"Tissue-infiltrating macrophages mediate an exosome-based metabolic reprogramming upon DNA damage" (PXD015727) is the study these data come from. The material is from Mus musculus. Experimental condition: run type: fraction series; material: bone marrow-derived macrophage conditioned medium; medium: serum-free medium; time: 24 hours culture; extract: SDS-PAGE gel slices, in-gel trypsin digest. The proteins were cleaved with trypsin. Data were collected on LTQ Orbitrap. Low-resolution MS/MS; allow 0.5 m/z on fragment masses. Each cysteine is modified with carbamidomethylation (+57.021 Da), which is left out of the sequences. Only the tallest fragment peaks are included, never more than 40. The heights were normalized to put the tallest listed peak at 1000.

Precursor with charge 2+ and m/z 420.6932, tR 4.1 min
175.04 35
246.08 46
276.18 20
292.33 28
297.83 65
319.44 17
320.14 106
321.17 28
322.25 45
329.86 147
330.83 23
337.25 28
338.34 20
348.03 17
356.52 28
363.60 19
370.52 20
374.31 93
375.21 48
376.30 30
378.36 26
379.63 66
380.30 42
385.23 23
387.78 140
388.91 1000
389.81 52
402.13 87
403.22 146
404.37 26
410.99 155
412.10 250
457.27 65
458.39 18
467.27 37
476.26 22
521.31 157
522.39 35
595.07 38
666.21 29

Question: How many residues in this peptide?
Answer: 7 residues long.

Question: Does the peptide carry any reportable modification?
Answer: Yes. To report: cyclisation to pyroglutamate on the N-terminus and oxidation on M4.

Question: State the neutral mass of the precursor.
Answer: Result 839.372 Da; calc: (m/z − 1.00728) × 2.

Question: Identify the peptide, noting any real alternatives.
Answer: [Gln->pyro-Glu]-QAHM[Oxidation]QAR
Confidence: very high

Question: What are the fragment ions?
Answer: 175.04 is y1, 246.08 is y2, 320.14 is b3, 329.86 is y5 2+, 374.31 is y3, 467.27 is b4, 521.31 is y4, 522.39 is y4 isotope, 595.07 is b5, 666.21 is b6

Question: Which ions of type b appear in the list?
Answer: b3, b4, b5 and b6.

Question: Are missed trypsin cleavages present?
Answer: None.

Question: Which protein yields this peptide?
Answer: Dipeptidyl peptidase 3 (Dpp3, Q99KK7), residues 566 to 572.

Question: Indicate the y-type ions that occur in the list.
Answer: y1, y2, y3, y4 and y5.